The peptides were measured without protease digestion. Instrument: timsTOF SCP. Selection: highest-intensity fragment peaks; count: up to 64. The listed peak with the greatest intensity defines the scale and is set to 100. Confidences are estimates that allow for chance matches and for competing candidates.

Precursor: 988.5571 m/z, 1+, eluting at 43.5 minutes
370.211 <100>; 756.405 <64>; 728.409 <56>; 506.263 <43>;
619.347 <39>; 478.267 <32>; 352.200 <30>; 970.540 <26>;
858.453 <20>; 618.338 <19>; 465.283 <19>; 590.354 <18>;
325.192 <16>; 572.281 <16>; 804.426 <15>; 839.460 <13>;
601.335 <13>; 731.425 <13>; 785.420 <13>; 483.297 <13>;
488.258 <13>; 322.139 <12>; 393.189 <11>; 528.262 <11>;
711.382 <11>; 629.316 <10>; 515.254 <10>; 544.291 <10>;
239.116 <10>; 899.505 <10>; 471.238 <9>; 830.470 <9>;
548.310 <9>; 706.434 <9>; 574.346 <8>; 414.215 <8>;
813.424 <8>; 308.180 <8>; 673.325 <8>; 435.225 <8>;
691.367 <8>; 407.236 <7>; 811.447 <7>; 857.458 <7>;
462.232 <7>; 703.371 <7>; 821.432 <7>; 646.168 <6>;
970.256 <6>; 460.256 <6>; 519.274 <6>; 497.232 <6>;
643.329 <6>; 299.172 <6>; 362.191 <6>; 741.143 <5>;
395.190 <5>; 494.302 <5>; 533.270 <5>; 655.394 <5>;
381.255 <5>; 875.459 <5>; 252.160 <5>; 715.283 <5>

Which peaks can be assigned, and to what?
y3 at 370.211; y4 at 483.297; y6 at 703.371; y7 at 804.426; b5 at 506.263; b6 at 619.347; b7 at 756.405; b8 at 857.458; y3-H2O at 352.200; y4-H2O at 465.283; y8-H2O at 899.505; b4-H2O at 325.192; b5-H2O at 488.258; b6-H2O at 601.335; a5 at 478.267; a7 at 728.409; parent-H2O at 970.540; internal-HT at 239.116; internal-TGY at 322.139; internal-YLH at 414.215; internal-LTGY at 435.225; internal-GYLH at 471.238

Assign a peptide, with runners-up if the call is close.
ALTGYLHTI
Confidence: 0.99

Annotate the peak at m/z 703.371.
The ion observed at m/z 703.371 is y6. It represents the last 6 residues (GYLHTI), charge 1+.

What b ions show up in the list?
b5, b6, b7 and b8.

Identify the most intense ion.
The peak at m/z 370.211 belongs to y3, i.e. the last 3 residues (HTI), charge 1+.